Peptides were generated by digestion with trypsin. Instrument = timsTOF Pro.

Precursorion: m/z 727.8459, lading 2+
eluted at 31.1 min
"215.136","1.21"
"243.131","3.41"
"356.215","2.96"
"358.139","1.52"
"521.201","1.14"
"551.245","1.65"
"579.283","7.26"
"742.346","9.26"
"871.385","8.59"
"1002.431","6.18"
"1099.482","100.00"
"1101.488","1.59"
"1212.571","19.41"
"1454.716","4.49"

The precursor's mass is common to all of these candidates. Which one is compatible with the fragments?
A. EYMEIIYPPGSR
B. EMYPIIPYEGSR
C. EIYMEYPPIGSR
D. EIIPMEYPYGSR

Candidate D.

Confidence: confident
Marked peaks: a2 215.14, b2 243.13, b3 356.22, internal PME 358.14, internal PMEY 521.20, y5 579.28, y6 742.35, y7 871.39, y8 1002.43, y9 1099.48, y10 1212.57